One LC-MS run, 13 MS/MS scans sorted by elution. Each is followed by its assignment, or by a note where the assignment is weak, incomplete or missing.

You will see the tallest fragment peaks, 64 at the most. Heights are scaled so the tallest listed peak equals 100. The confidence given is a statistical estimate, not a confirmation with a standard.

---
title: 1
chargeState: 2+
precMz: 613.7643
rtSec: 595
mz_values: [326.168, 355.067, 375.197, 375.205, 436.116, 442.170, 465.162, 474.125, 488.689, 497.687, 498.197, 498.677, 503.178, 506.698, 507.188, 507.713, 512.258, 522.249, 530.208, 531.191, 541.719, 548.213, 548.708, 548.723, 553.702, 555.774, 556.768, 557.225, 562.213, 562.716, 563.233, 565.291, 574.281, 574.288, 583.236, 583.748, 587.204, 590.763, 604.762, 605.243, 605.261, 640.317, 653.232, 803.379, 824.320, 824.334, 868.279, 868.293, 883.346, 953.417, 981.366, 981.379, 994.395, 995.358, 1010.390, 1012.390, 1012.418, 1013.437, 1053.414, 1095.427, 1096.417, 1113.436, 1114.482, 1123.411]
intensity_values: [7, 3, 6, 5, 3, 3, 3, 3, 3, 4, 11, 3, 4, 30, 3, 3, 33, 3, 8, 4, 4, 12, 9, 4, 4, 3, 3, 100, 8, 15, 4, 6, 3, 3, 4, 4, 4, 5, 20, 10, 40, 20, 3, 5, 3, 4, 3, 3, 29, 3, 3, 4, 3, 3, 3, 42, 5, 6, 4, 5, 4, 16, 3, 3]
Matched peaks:
| m/z | ion |
|---|---|
| 557.23 | y8(2+) |
| 1012.39 | y7 |
| 512.26 | y4 |
| 506.70 | y7(2+) |
| 883.35 | y6 |
| 604.76 | precursor-18(2+) |
| 640.32 | y5 |
| 1113.44 | y8 |
| 548.21 | y8-18(2+) |
| 548.71 | y8-17(2+) |
| 326.17 | b3-18 |
| 375.20 | y3 |
| 1095.43 | y8-18 |
| 1096.42 | y8-17 |
| 995.36 | y7-17 |
| 981.37 | b7 |
| 474.13 | internal-TEY(ph) |
Proposed sequence: ITEY(ph)QHEAR
Assignment confidence: firm, 99%
Calculated mass: 1225.5129 Da; Order not shown by the fragments: A8-R9

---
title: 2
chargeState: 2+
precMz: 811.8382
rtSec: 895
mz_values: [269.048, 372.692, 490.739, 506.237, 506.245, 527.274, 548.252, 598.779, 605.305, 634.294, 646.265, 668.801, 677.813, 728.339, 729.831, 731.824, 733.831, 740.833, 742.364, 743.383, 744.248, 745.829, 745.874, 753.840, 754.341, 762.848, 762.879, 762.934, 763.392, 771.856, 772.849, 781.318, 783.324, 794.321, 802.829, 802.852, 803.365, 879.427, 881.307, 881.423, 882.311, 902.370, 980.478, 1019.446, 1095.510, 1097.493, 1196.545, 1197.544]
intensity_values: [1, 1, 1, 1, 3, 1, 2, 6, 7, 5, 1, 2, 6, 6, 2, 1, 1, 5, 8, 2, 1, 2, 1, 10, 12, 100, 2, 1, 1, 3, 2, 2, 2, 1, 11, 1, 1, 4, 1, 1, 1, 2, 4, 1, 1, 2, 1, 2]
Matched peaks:
| m/z | ion |
|---|---|
| 762.85 | precursor-98(2+) |
| 802.83 | precursor-18(2+) |
| 742.36 | y6 |
| 605.31 | y5 |
| 728.34 | y13(2+) |
| 677.81 | y12(2+) |
| 598.78 | y10(2+) |
| 634.29 | y11(2+) |
| 980.48 | y8 |
| 879.43 | y7 |
| 783.32 | b8-98 |
| 668.80 | y12-18(2+) |
| 548.25 | y9(2+) |
| 1196.55 | y10 |
| 881.31 | b8 |
| 744.25 | b7 |
| 1095.51 | y9 |
| 646.27 | b7-98 |
| 490.74 | y8(2+) |
| 506.24 | y4 |
| 1019.45 | b10-98 |
Proposed sequence: S(ph)TSATDTHHVEMAR
Assignment confidence: good, 95%
Calculated mass: 1621.6556 Da; Order not shown by the fragments: E11-R14

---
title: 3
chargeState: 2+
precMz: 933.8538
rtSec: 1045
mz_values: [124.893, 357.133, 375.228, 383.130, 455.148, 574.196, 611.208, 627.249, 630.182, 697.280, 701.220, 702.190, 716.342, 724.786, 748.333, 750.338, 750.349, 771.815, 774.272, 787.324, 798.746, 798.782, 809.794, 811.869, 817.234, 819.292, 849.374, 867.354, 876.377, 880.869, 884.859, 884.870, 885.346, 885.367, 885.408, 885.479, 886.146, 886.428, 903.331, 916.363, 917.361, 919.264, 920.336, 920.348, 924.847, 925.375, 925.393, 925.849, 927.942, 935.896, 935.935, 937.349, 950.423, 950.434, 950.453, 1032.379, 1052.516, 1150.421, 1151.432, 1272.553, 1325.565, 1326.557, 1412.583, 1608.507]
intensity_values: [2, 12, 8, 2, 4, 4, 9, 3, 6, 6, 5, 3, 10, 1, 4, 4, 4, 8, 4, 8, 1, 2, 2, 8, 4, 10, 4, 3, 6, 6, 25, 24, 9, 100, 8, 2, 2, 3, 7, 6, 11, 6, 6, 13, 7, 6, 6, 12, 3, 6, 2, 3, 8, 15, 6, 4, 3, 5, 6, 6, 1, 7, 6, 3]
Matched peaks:
| m/z | ion |
|---|---|
| 884.86 | precursor-98(2+) |
| 950.43 | y8 |
| 819.29 | b8-98 |
| 375.23 | y3 |
| 924.85 | precursor-18(2+) |
| 920.34 | b9-98 |
| 1151.43 | b11-98 13C |
| 1412.58 | y12 |
| 1150.42 | b11-98 |
| 748.33 | y6 |
| 849.37 | y7 |
| 702.19 | b6 |
| 1325.57 | y11 |
Proposed sequence: GST(ph)ESC(cam)NTTTEDEDLK
Assignment confidence: tentative, 50%
Could also be: GS(ph)TESC(cam)NTTTEDEDLK [tentative, 40%]; GSTES(ph)C(cam)NTTTEDEDLK [speculative, 10%]

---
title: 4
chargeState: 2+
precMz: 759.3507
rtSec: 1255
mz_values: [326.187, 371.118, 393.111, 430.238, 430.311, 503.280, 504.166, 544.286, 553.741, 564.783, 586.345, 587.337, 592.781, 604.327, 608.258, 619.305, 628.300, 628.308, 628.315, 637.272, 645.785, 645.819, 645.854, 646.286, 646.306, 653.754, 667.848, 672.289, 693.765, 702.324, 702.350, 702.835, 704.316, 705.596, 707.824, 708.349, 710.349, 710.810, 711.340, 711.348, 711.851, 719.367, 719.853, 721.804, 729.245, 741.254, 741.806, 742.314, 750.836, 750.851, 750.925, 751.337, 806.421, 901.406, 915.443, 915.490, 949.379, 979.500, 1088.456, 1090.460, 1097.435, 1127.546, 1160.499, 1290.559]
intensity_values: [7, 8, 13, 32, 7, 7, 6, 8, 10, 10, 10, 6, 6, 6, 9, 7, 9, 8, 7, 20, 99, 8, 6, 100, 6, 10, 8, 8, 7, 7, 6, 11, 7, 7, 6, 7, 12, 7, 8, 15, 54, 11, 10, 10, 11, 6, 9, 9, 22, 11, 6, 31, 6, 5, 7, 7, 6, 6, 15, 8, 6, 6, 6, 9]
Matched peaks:
| m/z | ion |
|---|---|
| 646.29 | y11(2+) 13C |
| 645.79 | y11(2+) |
| 430.24 | y4 |
| 751.34 | precursor-17(2+) 13C |
| 750.84 | precursor-17(2+) |
| 637.27 | y11-17(2+) |
| 1088.46 | b9 |
| 710.35 | precursor-98(2+) |
| 553.74 | y9(2+) |
| 586.35 | y5 |
| 1290.56 | y11 |
| 672.29 | b12(2+) |
| 702.32 | y12(2+) |
| 806.42 | y7 |
Proposed sequence: NLPSGY(ph)GYRPASR
Assignment confidence: good, 85%
Could also be: NLPSGYGY(ph)RPASR [speculative, 10%]
Calculated mass: 1516.6824 Da; Order not shown by the fragments: P3-S4, G5-Y6, G7-Y8, P10-S12

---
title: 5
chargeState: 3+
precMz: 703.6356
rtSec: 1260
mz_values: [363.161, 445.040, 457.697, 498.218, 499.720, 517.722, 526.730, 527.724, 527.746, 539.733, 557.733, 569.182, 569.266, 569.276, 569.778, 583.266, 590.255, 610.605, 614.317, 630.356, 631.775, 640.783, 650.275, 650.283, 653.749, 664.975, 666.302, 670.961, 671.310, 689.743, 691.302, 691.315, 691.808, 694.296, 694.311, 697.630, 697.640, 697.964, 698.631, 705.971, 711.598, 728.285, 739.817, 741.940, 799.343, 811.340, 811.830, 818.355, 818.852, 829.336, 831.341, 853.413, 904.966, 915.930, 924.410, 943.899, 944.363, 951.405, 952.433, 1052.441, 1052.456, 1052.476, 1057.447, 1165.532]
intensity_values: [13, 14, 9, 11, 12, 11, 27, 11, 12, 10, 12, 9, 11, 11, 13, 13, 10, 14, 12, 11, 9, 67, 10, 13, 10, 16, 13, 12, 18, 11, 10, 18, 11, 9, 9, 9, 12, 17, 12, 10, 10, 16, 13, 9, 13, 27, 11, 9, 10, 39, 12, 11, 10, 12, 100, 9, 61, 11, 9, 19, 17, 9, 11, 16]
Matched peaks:
| m/z | ion |
|---|---|
| 924.41 | y17(2+) |
| 640.78 | b12(2+) |
| 944.36 | y8 |
| 829.34 | y7 |
| 811.34 | b7 |
| 526.73 | b10(2+) |
| 1052.44 | b10 |
| 697.96 | precursor-17(3+) |
| 1165.53 | b11 |
| 728.29 | y6 |
| 799.34 | b15(2+) |
| 583.27 | b11(2+) |
| 557.73 | y10(2+) |
| 517.72 | b10-18(2+) |
| 1057.45 | y9 |
| 691.81 | b13(2+) 13C |
| 498.22 | b9(2+) |
| 691.30 | b13(2+) |
| 631.78 | b12-18(2+) |
| 697.63 | precursor-18(3+) |
Proposed sequence: TC(cam)PVHESPSGIDTSETS(ph)PK
Assignment confidence: fair, 70%
Could also be: TC(cam)PVHESPSGIDTSET(ph)SPK [speculative, 10%]; another sequence or form [speculative, 20%]

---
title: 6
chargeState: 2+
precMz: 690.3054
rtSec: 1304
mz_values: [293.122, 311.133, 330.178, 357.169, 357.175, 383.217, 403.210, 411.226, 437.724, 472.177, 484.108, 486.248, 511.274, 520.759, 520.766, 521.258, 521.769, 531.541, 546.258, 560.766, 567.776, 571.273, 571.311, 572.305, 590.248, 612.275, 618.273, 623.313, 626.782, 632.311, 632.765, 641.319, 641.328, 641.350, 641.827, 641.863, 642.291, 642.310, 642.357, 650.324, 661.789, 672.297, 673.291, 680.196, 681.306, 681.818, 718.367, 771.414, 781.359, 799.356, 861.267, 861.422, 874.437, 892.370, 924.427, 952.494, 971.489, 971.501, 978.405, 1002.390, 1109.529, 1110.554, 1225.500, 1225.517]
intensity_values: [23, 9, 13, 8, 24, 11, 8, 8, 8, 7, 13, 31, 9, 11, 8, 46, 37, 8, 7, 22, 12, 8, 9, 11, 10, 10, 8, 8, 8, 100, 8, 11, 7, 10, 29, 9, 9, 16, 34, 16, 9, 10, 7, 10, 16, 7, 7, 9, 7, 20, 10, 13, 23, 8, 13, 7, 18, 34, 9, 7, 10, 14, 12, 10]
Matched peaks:
| m/z | ion |
|---|---|
| 971.50 | y9 |
| 486.25 | y9(2+) |
| 874.44 | y8 |
| 641.32 | precursor-98(2+) |
| 1225.52 | y11 |
| 661.79 | y12(2+) |
| 311.13 | b4-98 |
| 403.21 | y3 |
| 437.72 | y8(2+) |
| 520.77 | y10-98(2+) |
Proposed sequence: GPSS(ph)PPTTTAPMR
Assignment confidence: good, 95%
Calculated mass: 1378.5952 Da; Order not shown by the fragments: S3-S4, P6-A10, P11-R13

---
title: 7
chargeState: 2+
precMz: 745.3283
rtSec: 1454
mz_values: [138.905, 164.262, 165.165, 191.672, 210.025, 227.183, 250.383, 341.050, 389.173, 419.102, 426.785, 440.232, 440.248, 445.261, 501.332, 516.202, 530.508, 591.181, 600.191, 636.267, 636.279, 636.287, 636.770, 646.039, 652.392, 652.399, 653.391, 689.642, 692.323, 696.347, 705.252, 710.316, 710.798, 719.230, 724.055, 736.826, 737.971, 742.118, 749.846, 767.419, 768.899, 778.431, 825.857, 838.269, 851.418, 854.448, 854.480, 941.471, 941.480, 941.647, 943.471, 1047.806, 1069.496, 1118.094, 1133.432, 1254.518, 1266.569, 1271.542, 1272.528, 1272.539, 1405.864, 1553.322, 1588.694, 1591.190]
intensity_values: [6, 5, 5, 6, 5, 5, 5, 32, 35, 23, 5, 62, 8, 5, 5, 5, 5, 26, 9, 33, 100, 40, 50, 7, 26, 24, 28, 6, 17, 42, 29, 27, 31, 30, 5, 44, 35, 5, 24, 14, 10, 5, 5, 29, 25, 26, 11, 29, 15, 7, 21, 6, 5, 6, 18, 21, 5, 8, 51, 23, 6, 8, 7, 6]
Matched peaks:
| m/z | ion |
|---|---|
| 636.28 | y10(2+) |
| 440.23 | y3 |
| 696.35 | precursor-98(2+) |
| 838.27 | b7 |
| 854.45 | y7 |
| 652.39 | y5 |
| 1254.52 | y10-17 |
| 941.48 | y8 |
| 767.42 | y6 |
| 1271.54 | y10 |
Proposed sequence: AFSY(ph)SSDVIQHR
Assignment confidence: firm, 98%
Calculated mass: 1488.6399 Da; Order not shown by the fragments: A1-F2, S3-Y4, V8-I9, Q10-R12

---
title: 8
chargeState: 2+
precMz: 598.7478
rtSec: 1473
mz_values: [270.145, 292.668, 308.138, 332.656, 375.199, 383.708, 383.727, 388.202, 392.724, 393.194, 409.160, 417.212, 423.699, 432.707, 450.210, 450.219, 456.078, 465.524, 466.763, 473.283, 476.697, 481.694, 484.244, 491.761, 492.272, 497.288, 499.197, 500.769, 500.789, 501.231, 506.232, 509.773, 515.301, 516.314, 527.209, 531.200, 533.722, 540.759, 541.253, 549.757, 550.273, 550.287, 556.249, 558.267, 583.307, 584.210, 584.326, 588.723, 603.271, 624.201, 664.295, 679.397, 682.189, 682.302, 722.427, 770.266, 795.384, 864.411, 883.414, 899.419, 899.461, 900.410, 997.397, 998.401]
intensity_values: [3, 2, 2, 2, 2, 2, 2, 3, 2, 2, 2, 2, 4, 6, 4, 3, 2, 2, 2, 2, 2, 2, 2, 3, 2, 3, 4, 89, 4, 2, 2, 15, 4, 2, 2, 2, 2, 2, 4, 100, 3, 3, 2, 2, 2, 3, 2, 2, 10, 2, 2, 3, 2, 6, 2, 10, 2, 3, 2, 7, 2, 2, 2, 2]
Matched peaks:
| m/z | ion |
|---|---|
| 549.76 | precursor-98(2+) |
| 682.30 | y5 |
| 432.71 | y7-98(2+) |
| 515.30 | y4 |
| 864.41 | y7-98 |
| 584.21 | b5-98 |
| 497.29 | y4-18 |
| 481.69 | y7(2+) |
| 682.19 | b5 |
| 292.67 | y5-98(2+) |
| 584.33 | y5-98 |
| 417.21 | b4-98 |
| 795.38 | y6 |
| 664.30 | y5-18 |
Proposed sequence: SFS(ph)IS(ph)PSRR
Assignment confidence: good, 95%
Calculated mass: 1195.4788 Da; Order not shown by the fragments: S1-F2, P6-R9

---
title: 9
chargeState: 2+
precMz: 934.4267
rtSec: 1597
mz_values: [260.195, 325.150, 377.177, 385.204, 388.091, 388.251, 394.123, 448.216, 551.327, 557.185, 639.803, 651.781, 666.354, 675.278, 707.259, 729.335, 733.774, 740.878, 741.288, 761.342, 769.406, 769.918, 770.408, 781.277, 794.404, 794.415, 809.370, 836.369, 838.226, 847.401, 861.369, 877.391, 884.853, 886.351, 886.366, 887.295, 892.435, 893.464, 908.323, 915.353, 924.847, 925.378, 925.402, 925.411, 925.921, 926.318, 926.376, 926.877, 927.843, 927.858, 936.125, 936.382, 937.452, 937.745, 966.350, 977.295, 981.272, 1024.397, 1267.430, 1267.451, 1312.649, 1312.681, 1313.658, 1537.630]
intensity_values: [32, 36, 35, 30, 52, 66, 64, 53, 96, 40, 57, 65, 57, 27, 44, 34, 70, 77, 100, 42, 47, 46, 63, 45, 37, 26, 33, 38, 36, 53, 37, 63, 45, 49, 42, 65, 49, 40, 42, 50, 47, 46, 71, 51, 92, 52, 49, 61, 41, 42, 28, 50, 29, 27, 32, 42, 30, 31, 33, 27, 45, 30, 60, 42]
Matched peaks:
| m/z | ion |
|---|---|
| 551.33 | y5 |
| 925.92 | precursor-17(2+) |
| 740.88 | y15(2+) |
| 388.25 | y4 |
| 877.39 | b10-98 |
| 1313.66 | y13 13C |
| 666.35 | y6 |
| 388.09 | b3 |
| 925.41 | precursor-18(2+) |
| 769.41 | y16(2+) |
| 1312.65 | y13 |
| 781.28 | b8 |
| 1537.63 | b15 |
| 893.46 | y8 |
| 794.40 | y7 |
| 861.37 | b17(2+) |
| 260.20 | y2 |
Proposed sequence: S(ph)YGPAPGAGHVQDYGALK
Assignment confidence: firm, 98%
Calculated mass: 1866.8302 Da; Order not shown by the fragments: S1-Y2, P4-A5, P6-A8, G9-H10

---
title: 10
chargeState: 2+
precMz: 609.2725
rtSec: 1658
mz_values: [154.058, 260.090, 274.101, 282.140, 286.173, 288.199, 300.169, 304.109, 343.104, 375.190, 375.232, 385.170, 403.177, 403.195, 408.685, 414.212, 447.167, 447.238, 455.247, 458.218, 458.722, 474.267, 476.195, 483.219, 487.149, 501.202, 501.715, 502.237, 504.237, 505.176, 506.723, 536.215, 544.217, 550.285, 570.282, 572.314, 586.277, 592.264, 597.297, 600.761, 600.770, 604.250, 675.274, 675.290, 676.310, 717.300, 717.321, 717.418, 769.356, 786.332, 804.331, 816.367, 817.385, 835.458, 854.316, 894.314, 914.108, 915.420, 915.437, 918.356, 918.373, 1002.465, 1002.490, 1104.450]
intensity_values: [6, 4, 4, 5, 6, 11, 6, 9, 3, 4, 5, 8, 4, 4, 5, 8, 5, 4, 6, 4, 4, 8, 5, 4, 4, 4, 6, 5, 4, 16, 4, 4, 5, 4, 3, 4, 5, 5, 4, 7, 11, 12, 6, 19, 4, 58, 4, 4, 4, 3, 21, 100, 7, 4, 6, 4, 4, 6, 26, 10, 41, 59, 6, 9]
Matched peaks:
| m/z | ion |
|---|---|
| 918.37 | y7 |
| 804.33 | y6 |
| 675.29 | y5 |
| 505.18 | y3 |
| 604.25 | y4 |
| 1104.45 | y8 |
| 414.21 | b3 |
| 600.76 | precursor-17(2+) |
| 300.17 | b2 |
| 544.22 | y8-17(2+) |
| 786.33 | y6-18 |
Proposed sequence: IWNEAVSY(ph)R
Assignment confidence: firm, 99%
Calculated mass: 1216.5278 Da; Order not shown by the fragments: S7-R9

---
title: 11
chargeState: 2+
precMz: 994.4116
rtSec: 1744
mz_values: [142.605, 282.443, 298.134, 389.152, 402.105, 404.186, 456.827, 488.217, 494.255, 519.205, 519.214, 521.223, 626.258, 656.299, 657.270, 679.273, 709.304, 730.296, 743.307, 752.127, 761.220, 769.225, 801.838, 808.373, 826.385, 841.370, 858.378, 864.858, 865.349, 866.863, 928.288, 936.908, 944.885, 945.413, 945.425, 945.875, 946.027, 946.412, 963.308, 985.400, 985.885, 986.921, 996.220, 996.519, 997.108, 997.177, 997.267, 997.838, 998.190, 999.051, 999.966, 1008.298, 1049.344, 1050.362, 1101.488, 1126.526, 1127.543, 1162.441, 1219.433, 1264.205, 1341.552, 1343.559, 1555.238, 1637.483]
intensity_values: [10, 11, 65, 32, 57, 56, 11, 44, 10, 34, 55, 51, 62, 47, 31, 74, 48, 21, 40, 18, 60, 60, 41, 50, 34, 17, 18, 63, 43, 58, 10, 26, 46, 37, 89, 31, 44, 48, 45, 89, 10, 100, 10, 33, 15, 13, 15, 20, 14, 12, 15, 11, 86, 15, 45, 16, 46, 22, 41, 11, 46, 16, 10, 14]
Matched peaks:
| m/z | ion |
|---|---|
| 985.40 | precursor-18(2+) |
| 1049.34 | b8 |
| 864.86 | y14(2+) |
| 402.11 | internal-SAY(ph) |
| 404.19 | y3 |
| 519.21 | y4 |
| 808.37 | y7-18 |
| 944.89 | y15(2+) |
| 488.22 | b4 |
| 1219.43 | b10 |
| 945.41 | precursor-98(2+) |
| 826.39 | y7 |
| 389.15 | b3 |
| 1162.44 | b9 |
| 985.89 | precursor-17(2+) |
Proposed sequence: VC(cam)EVC(cam)SAY(ph)LGLHDNDR
Assignment confidence: firm, 98%
Calculated mass: 1986.7965 Da; Order not shown by the fragments: C5-Y8, L11-H12, N14-R16

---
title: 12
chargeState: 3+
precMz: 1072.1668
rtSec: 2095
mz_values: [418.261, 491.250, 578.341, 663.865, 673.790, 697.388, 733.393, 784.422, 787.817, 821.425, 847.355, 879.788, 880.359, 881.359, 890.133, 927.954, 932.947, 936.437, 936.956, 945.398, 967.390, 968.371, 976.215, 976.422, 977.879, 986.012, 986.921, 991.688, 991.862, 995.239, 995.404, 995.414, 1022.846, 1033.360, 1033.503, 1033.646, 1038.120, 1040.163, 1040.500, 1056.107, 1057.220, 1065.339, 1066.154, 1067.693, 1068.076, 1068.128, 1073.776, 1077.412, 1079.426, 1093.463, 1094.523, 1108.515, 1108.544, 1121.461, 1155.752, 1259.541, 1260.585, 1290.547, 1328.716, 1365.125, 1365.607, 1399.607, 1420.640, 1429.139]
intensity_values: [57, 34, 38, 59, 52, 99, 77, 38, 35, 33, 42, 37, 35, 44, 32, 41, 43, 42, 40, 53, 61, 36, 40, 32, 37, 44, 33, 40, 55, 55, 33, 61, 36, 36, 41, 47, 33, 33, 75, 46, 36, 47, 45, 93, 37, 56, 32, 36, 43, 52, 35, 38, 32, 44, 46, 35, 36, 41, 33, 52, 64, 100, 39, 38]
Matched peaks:
| m/z | ion |
|---|---|
| 697.39 | b7 |
| 418.26 | y4 |
| 1066.15 | precursor-18(3+) |
| 784.42 | b8 |
| 880.36 | y16(2+) |
| 1259.54 | y23(2+) |
Proposed sequence: TVASQPISTQTLVEGENDEQSS(ph)TDQASAIK
Assignment confidence: speculative, 30%
Could also be: TVASQPISTQTLVEGENDEQS(ph)STDQASAIK [speculative, 15%]; TVASQPISTQTLVEGENDEQSST(ph)DQASAIK [speculative, 10%]; another sequence or form [tentative, 45%]

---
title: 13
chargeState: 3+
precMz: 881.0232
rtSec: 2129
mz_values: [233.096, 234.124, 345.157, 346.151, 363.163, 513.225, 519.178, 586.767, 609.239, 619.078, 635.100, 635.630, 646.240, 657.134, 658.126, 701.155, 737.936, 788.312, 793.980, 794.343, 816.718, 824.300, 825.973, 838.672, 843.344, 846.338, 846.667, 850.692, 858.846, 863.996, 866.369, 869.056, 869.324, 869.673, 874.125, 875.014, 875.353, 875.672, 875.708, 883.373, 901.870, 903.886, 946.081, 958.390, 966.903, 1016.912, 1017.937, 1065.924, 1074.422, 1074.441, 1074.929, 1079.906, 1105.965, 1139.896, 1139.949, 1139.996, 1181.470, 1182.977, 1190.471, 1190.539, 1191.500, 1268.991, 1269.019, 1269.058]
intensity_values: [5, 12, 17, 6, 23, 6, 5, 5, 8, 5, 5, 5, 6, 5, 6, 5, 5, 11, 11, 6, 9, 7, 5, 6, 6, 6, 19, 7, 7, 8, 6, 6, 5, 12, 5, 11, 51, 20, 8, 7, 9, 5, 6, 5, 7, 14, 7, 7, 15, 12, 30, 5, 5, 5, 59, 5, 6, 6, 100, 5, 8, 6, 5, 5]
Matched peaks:
| m/z | ion |
|---|---|
| 1190.47 | y19(2+) |
| 1139.95 | y18(2+) |
| 875.35 | precursor-17(3+) |
| 1074.93 | y17(2+) 13C |
| 363.16 | b3 |
| 345.16 | b3-18 |
| 1074.42 | y17(2+) |
| 1016.91 | y16(2+) |
| 234.12 | a2 |
| 875.01 | precursor-18(3+) |
| 793.98 | y19(3+) |
| 901.87 | y14(2+) |
| 609.24 | b5 |
| 1065.92 | y17-17(2+) |
| 513.23 | y8(2+) |
| 1181.47 | y19-18(2+) |
| 233.10 | internal-TM |
| 586.77 | y9(2+) |
Proposed sequence: NFTMDTESSVY(ph)NFEGEDYREK
Assignment confidence: fair, 80%
Could also be: NFTMDTESSVYNFEGEDY(ph)REK [speculative, 10%]

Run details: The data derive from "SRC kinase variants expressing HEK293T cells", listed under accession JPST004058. This one is from Homo sapiens. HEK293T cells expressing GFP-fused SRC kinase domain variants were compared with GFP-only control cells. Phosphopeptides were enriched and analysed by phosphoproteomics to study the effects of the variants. Conditions of this sample: strain: HEK293T; material: cell lysate; extract: TiO2 phosphopeptide enrichment. Enzymatic digestion was performed using trypsin.